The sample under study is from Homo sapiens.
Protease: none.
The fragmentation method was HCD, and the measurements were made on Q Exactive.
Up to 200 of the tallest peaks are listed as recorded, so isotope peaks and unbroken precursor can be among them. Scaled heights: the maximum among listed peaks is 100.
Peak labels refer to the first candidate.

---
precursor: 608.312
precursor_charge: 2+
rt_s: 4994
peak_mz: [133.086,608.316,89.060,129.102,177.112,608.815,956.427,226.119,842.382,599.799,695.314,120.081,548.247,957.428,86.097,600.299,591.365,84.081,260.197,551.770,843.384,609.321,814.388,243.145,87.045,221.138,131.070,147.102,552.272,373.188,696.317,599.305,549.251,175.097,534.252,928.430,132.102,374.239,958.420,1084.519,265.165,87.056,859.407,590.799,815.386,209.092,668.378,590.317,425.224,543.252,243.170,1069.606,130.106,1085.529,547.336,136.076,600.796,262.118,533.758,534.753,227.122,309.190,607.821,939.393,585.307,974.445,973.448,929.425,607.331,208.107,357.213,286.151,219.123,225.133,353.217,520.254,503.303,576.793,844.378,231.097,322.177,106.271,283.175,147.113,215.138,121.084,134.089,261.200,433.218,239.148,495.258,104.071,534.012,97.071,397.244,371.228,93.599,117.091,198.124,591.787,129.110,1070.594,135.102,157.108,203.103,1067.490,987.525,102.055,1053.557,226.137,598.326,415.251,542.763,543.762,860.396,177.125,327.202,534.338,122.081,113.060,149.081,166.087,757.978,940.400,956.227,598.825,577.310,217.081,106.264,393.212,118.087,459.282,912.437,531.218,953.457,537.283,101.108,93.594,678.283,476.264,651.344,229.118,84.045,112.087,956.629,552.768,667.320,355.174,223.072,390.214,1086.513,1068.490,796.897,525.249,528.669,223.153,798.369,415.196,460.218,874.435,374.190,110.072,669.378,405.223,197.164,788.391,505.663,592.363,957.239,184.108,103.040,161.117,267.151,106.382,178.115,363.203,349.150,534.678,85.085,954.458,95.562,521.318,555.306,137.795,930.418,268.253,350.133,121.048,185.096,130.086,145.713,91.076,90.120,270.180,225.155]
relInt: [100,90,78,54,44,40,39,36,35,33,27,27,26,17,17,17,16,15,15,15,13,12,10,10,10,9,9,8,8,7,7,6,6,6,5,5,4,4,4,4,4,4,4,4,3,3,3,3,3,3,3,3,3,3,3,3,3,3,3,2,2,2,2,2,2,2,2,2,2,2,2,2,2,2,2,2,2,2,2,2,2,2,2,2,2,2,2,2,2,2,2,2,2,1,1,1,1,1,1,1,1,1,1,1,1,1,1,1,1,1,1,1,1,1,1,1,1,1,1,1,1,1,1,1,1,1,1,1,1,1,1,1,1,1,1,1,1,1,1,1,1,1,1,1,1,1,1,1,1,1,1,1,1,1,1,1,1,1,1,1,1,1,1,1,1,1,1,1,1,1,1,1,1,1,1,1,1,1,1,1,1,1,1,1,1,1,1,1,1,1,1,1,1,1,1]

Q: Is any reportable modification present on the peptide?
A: No, none.

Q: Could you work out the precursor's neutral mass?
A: 1214.609 Da; that is (m/z − 1.00728) times 2.

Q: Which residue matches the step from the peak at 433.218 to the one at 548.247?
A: Difference 115.029, in line with aspartate (D) (residue mass 115.027).

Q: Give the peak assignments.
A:
956.43  b(7)
842.38  b(6)
599.80  parent-NH3++
695.31  b(5)
120.08  imm. F
548.25  b(4)
957.43  b(7) isotope
86.10  imm. L/I
600.30  parent-NH3++ isotope
84.08  imm. K-NH3
260.20  y(2)
843.38  b(6) isotope
814.39  a(6)
696.32  b(5) isotope
599.31  parent-H2O++
549.25  b(4) isotope
534.25  b(8)-NH3++
928.43  a(7)
132.10  y(1)
374.24  y(3)
1084.52  b(8)
87.06  imm. N
815.39  a(6) isotope
668.38  y(5)
243.17  y(2)-NH3
1085.53  b(8) isotope
600.80  parent-NH3++ 2nd isotope
533.76  b(8)-H2O++
534.75  b(8)-NH3++ isotope
939.39  b(7)-NH3
357.21  y(3)-NH3
286.15  b(2)
520.25  a(4)
121.08  imm. F isotope
261.20  y(2) isotope
433.22  b(3)
1067.49  b(8)-NH3
102.06  imm. E
542.76  b(8)++
940.40  b(7)-NH3 isotope
531.22  b(4)-NH3
537.28  FFNK internal
101.11  imm. K
678.28  b(5)-NH3
651.34  y(5)-NH3
84.05  imm. E-H2O
112.09  imm. R-NH3
667.32  a(5)
390.21  FNK internal
1068.49  b(8)-NH3 isotope
669.38  y(5) isotope
405.22  a(3)
85.09  imm. K-NH3 isotope

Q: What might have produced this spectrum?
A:
* REFDFFNKI (99%)

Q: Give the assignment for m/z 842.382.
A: It is b(6) at m/z 842.382: the first 6 residues (REFDFF), charge 1+.